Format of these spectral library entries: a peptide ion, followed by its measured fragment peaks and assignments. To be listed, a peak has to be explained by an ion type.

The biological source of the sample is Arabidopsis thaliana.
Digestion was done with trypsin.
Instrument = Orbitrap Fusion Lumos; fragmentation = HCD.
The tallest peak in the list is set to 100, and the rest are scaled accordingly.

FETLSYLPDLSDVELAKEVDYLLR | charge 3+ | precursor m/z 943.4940
175.119/16 y1
187.144/14 TL-28 internal
213.087/30 PD internal
215.139/13 TL internal
223.108/11 SY-28 internal
249.124/39 a2
251.103/18 SY internal
277.119/62 b2
326.172/24 LPD internal
346.177/12 LSY-18 internal
360.156/38 b3-18
364.188/9 LSY internal
378.167/41 b3
413.205/13 PDLS internal
528.232/27 PDLSD internal
564.353/40 y4
627.303/9 PDLSDV internal
679.379/10 y5
778.447/13 y6
881.986/15 y15^2
907.490/27 y7
988.027/100 y17^2
1035.585/34 y8
1044.567/22 y18^2
1106.624/38 y9
1169.615/10 y20^2
1219.707/28 y10
1348.749/34 y11
1447.817/17 y12
1562.843/12 y13
1563.842/13 y13 13C
1649.876/18 y14
1650.880/21 y14 13C
1975.038/19 y17
Assignment confidence: near certain, 99%

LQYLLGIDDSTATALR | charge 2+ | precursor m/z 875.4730
175.119/13 y1
225.124/10 b2-17
242.150/70 b2
249.160/10 YL-28 internal
277.155/14 YL internal
292.130/5 QY internal
388.188/7 b3-17
390.240/5 YLL internal
405.214/52 b3
518.298/10 b4
719.407/25 y7
834.434/21 y8
949.461/40 y9
1062.547/19 y10
1119.566/100 y11
1232.648/53 y12
1345.731/20 y13
1508.797/25 y14
Assignment confidence: near certain, 99%

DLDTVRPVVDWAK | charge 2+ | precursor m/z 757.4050
129.102/21 y1-18
130.087/16 y1-17
147.113/33 y1
159.092/39 W immonium
200.140/5 y2-18
201.124/21 a2
218.150/28 y2
229.119/8 b2
344.147/4 b3
404.231/25 y3
411.225/4 PVVD internal
427.183/4 b4-18
445.194/5 b4
519.258/8 y4
585.837/10 y10^2
699.893/10 y12^2
748.399/4 precursor-18^2
748.898/5 precursor-17^2
814.447/7 y7
896.489/7 b8
953.522/6 y8-17
967.559/6 a9
995.554/17 b9
1110.581/100 b10
1285.694/4 y11
1296.659/17 b11
1339.700/14 a12
1367.695/21 b12
Assignment confidence: near certain, 99%

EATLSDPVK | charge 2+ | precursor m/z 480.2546
102.055/12 a1
129.102/36 y1-18
130.087/15 y1-17
147.113/47 y1
169.134/18 PV-28 internal
173.092/52 a2
183.077/18 b2-18
187.145/40 TL-28 internal
197.129/16 PV internal
201.087/14 b2
215.140/17 TL internal
284.125/17 b3-18
300.120/8 SDP internal
312.156/8 DPV internal
343.235/99 y3
458.262/17 y4
545.294/100 y5
658.379/41 y6
759.425/36 y7
Assignment confidence: near certain, 99%